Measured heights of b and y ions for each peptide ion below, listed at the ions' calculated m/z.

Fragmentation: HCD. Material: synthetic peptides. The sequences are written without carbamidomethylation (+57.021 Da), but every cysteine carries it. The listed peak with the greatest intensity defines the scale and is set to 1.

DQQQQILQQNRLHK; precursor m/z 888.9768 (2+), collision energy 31
Mz 147.113 Int 0.117 [y1]
Mz 244.093 Int 0.499 [b2]
Mz 284.172 Int 0.547 [y2]
Mz 372.151 Int 0.441 [b3]
Mz 397.256 Int 0.172 [y3]
Mz 500.210 Int 0.379 [b4]
Mz 553.357 Int 0.183 [y4]
Mz 628.269 Int 0.541 [b5]
Mz 639.375 Int 0.137 [y10²⁺]
Mz 667.400 Int 0.314 [y5]
Mz 703.405 Int 0.126 [y11²⁺]
Mz 741.353 Int 0.325 [b6]
Mz 795.458 Int 0.459 [y6]
Mz 815.924 Int 0.402 [b13²⁺]
Mz 831.463 Int 0.608 [y13²⁺]
Mz 854.437 Int 0.176 [b7]
Mz 923.517 Int 0.646 [y7]
Mz 1036.601 Int 1.000 [y8]
Mz 1149.685 Int 0.617 [y9]
Mz 1277.744 Int 0.502 [y10]
Mz 1380.698 Int 0.140 [b11]
Mz 1405.802 Int 0.251 [y11]
Mz 1493.782 Int 0.281 [b12]
Mz 1630.841 Int 0.059 [b13]

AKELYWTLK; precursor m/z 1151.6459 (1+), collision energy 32
Mz 200.139 Int 0.025 [b2]
Mz 260.197 Int 0.041 [y2]
Mz 329.182 Int 0.064 [b3]
Mz 361.245 Int 0.096 [y3]
Mz 442.266 Int 0.113 [b4]
Mz 547.324 Int 0.908 [y4]
Mz 605.329 Int 0.300 [b5]
Mz 710.387 Int 0.486 [y5]
Mz 791.409 Int 0.821 [b6]
Mz 823.471 Int 0.323 [y6]
Mz 892.456 Int 0.689 [b7]
Mz 952.514 Int 0.214 [y7]
Mz 1005.540 Int 1.000 [b8]
Mz 1080.609 Int 0.029 [y8]

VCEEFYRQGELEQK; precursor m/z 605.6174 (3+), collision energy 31
Mz 147.113 Int 0.155 [y1]
Mz 260.106 Int 0.302 [b2]
Mz 275.171 Int 0.206 [y2]
Mz 389.149 Int 0.045 [b3]
Mz 404.214 Int 0.061 [y3]
Mz 494.265 Int 0.050 [y8²⁺]
Mz 517.298 Int 0.094 [y4]
Mz 518.192 Int 0.009 [b4]
Mz 575.796 Int 0.097 [y9²⁺]
Mz 646.341 Int 0.008 [y5]
Mz 649.330 Int 0.228 [y10²⁺]
Mz 703.362 Int 0.053 [y6]
Mz 713.852 Int 0.385 [y11²⁺]
Mz 778.373 Int 1.000 [y12²⁺]
Mz 831.421 Int 0.031 [y7]
Mz 858.388 Int 0.917 [y13²⁺]
Mz 987.522 Int 0.034 [y8]
Mz 1150.585 Int 0.035 [y9]
Mz 1297.654 Int 0.023 [y10]
Mz 1411.631 Int 0.015 [b11]
Mz 1426.696 Int 0.017 [y11]

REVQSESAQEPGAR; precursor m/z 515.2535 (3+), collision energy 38
Mz 175.119 Int 0.110 [y1]
Mz 200.619 Int 0.152 [y4²⁺]
Mz 246.156 Int 0.021 [y2]
Mz 257.143 Int 0.024 [b4²⁺]
Mz 286.151 Int 0.086 [b2]
Mz 300.659 Int 0.015 [b5²⁺]
Mz 303.178 Int 0.098 [y3]
Mz 385.219 Int 0.154 [b3]
Mz 400.230 Int 1.000 [y4]
Mz 408.696 Int 0.021 [b7²⁺]
Mz 513.278 Int 0.321 [b4]
Mz 529.273 Int 0.230 [y5]
Mz 572.765 Int 0.010 [b10²⁺]
Mz 600.310 Int 0.178 [b5]
Mz 649.802 Int 0.007 [b12²⁺]
Mz 657.331 Int 0.294 [y6]
Mz 685.321 Int 0.006 [b13²⁺]
Mz 694.326 Int 0.008 [y13²⁺]
Mz 728.369 Int 0.114 [y7]
Mz 729.353 Int 0.255 [b6]
Mz 815.401 Int 0.198 [y8]
Mz 816.385 Int 0.210 [b7]
Mz 887.422 Int 0.095 [b8]
Mz 944.443 Int 0.015 [y9]
Mz 1015.480 Int 0.040 [b9]
Mz 1031.475 Int 0.008 [y10]
Mz 1144.523 Int 0.018 [b10]

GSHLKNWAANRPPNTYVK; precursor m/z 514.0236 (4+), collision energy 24
Mz 147.113 Int 0.130 [y1]
Mz 246.181 Int 0.010 [y2]
Mz 262.153 Int 0.020 [b5²⁺]
Mz 282.120 Int 0.066 [b3]
Mz 319.174 Int 0.021 [b6²⁺]
Mz 395.204 Int 0.062 [b4]
Mz 412.214 Int 0.111 [b7²⁺]
Mz 412.551 Int 0.018 [b11³⁺]
Mz 447.733 Int 0.278 [b8²⁺]
Mz 472.918 Int 0.036 [y12³⁺]
Mz 483.251 Int 0.025 [b9²⁺]
Mz 510.932 Int 0.031 [y13³⁺]
Mz 515.267 Int 0.025 [b14³⁺]
Mz 523.299 Int 0.045 [b5]
Mz 544.796 Int 0.126 [y9²⁺]
Mz 548.950 Int 0.109 [b15³⁺]
Mz 553.630 Int 0.087 [y14³⁺]
Mz 580.315 Int 1.000 [y10²⁺]
Mz 591.325 Int 0.178 [y15³⁺]
Mz 603.304 Int 0.076 [b16³⁺]
Mz 615.833 Int 0.578 [y11²⁺]
Mz 636.327 Int 0.046 [b17³⁺]
Mz 637.011 Int 0.117 [y16³⁺]
Mz 637.342 Int 0.208 [b6]
Mz 708.873 Int 0.124 [y12²⁺]
Mz 765.894 Int 0.039 [y13²⁺]
Mz 822.921 Int 0.079 [b15²⁺]
Mz 823.421 Int 0.090 [b7]
Mz 904.453 Int 0.127 [b16²⁺]

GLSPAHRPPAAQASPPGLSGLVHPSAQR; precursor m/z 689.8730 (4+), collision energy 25
Mz 171.113 Int 0.157 [b2]
Mz 175.119 Int 0.060 [y1]
Mz 258.145 Int 0.126 [b3]
Mz 279.653 Int 0.040 [y5²⁺]
Mz 348.183 Int 0.246 [y6²⁺]
Mz 397.717 Int 0.065 [y7²⁺]
Mz 426.235 Int 0.017 [b5]
Mz 440.246 Int 0.027 [y13³⁺]
Mz 461.247 Int 0.020 [y4]
Mz 472.597 Int 0.363 [y14³⁺]
Mz 482.770 Int 0.056 [y9²⁺]
Mz 492.772 Int 0.043 [b10²⁺]
Mz 501.607 Int 0.033 [y15³⁺]
Mz 526.286 Int 0.058 [y10²⁺]
Mz 528.291 Int 0.029 [b11²⁺]
Mz 558.299 Int 0.665 [y5]
Mz 563.294 Int 0.036 [b6]
Mz 569.309 Int 0.030 [b18³⁺]
Mz 592.320 Int 0.151 [b12²⁺]
Mz 611.339 Int 0.093 [y12²⁺]
Mz 617.327 Int 0.047 [b20³⁺]
Mz 627.839 Int 0.200 [b13²⁺]
Mz 655.022 Int 0.020 [b21³⁺]
Mz 659.865 Int 0.274 [y13²⁺]
Mz 671.355 Int 0.397 [b14²⁺]
Mz 680.032 Int 0.153 [y21³⁺]
Mz 695.358 Int 0.414 [y6]
Mz 708.391 Int 1.000 [y14²⁺]
Mz 719.395 Int 0.101 [b7]
Mz 719.881 Int 0.027 [b15²⁺]
Mz 732.066 Int 0.075 [y22³⁺]
Mz 733.731 Int 0.188 [b23³⁺]
Mz 751.907 Int 0.236 [y15²⁺]
Mz 768.408 Int 0.018 [b16²⁺]
Mz 777.753 Int 0.168 [y23³⁺]
Mz 787.426 Int 0.117 [y16²⁺]
Mz 794.427 Int 0.115 [y7]
Mz 796.918 Int 0.113 [b17²⁺]
Mz 801.432 Int 0.071 [y24³⁺]
Mz 833.782 Int 0.374 [y25³⁺]
Mz 853.460 Int 0.090 [b18²⁺]
Mz 862.793 Int 0.120 [y26³⁺]
Mz 886.974 Int 0.016 [y18²⁺]
Mz 896.976 Int 0.038 [b19²⁺]
Mz 925.487 Int 0.183 [b20²⁺]
Mz 964.532 Int 0.036 [y9]
Mz 982.029 Int 0.116 [b21²⁺]
Mz 1031.563 Int 0.173 [b22²⁺]
Mz 1051.564 Int 0.043 [y10]
Mz 1055.574 Int 0.025 [b11]
Mz 1097.596 Int 0.016 [y22²⁺]
Mz 1254.670 Int 0.026 [b13]
Mz 1318.723 Int 0.025 [y13]
Mz 1341.702 Int 0.054 [b14]

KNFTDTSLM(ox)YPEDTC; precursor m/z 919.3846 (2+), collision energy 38
Mz 179.048 Int 1.000 [y1]
Mz 243.145 Int 0.066 [b2]
Mz 280.096 Int 0.396 [y2]
Mz 390.214 Int 0.043 [b3]
Mz 395.123 Int 0.079 [y3]
Mz 454.230 Int 0.011 [b8²⁺]
Mz 491.261 Int 0.036 [b4]
Mz 524.166 Int 0.019 [y4]
Mz 606.288 Int 0.096 [b5]
Mz 621.218 Int 0.370 [y5]
Mz 707.336 Int 0.045 [b6]
Mz 784.282 Int 0.042 [y6]
Mz 794.368 Int 0.082 [b7]
Mz 907.452 Int 0.096 [b8]
Mz 1054.487 Int 0.035 [b9]
Mz 1217.551 Int 0.009 [b10]

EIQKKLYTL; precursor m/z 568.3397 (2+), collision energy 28
Mz 132.102 Int 0.147 [y1]
Mz 233.150 Int 1.000 [y2]
Mz 243.134 Int 0.244 [b2]
Mz 371.193 Int 0.109 [b3]
Mz 396.213 Int 0.149 [y3]
Mz 447.276 Int 0.295 [y7²⁺]
Mz 452.269 Int 0.079 [b7²⁺]
Mz 502.792 Int 0.331 [b8²⁺]
Mz 503.818 Int 0.322 [y8²⁺]
Mz 627.382 Int 0.080 [b5]
Mz 637.392 Int 0.345 [y5]
Mz 740.466 Int 0.288 [b6]
Mz 765.487 Int 0.542 [y6]
Mz 893.545 Int 0.594 [y7]
Mz 903.530 Int 0.401 [b7]
Mz 1004.578 Int 0.079 [b8]

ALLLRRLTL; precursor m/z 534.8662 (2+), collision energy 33
Mz 132.102 Int 0.182 [y1]
Mz 185.128 Int 1.000 [b2]
Mz 233.150 Int 0.340 [y2]
Mz 298.213 Int 0.351 [b3]
Mz 329.722 Int 0.021 [y5²⁺]
Mz 346.234 Int 0.025 [y3]
Mz 362.253 Int 0.494 [b6²⁺]
Mz 386.264 Int 0.089 [y6²⁺]
Mz 411.297 Int 0.064 [b4]
Mz 418.795 Int 0.131 [b7²⁺]
Mz 442.806 Int 0.154 [y7²⁺]
Mz 469.319 Int 0.382 [b8²⁺]
Mz 499.348 Int 0.107 [y8²⁺]
Mz 502.335 Int 0.242 [y4]
Mz 567.398 Int 0.095 [b5]
Mz 658.436 Int 0.051 [y5]
Mz 723.499 Int 0.030 [b6]
Mz 771.520 Int 0.063 [y6]
Mz 884.604 Int 0.053 [y7]

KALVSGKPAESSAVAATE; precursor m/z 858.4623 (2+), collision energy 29
Mz 148.060 Int 0.152 [y1]
Mz 200.139 Int 0.085 [b2]
Mz 249.108 Int 0.757 [y2]
Mz 313.223 Int 0.210 [b3]
Mz 320.145 Int 0.115 [y3]
Mz 391.182 Int 0.117 [y4]
Mz 412.292 Int 0.703 [b4]
Mz 490.251 Int 0.070 [y5]
Mz 491.290 Int 0.036 [b10²⁺]
Mz 499.324 Int 0.208 [b5]
Mz 534.806 Int 0.047 [b11²⁺]
Mz 556.345 Int 0.132 [b6]
Mz 578.322 Int 0.084 [b12²⁺]
Mz 613.841 Int 0.845 [b13²⁺]
Mz 663.375 Int 0.833 [b14²⁺]
Mz 684.440 Int 0.563 [b7]
Mz 698.893 Int 1.000 [b15²⁺]
Mz 734.412 Int 0.712 [b16²⁺]
Mz 781.493 Int 0.027 [b8]
Mz 784.936 Int 0.318 [b17²⁺]
Mz 852.530 Int 0.101 [b9]
Mz 981.573 Int 0.152 [b10]
Mz 1032.484 Int 0.093 [y11]
Mz 1068.605 Int 0.061 [b11]
Mz 1155.637 Int 0.074 [b12]
Mz 1217.601 Int 0.039 [y13]
Mz 1226.674 Int 0.207 [b13]
Mz 1304.633 Int 0.089 [y14]
Mz 1325.742 Int 0.253 [b14]
Mz 1396.779 Int 0.109 [b15]
Mz 1403.701 Int 0.023 [y15]
Mz 1467.817 Int 0.057 [b16]
Mz 1516.785 Int 0.019 [y16]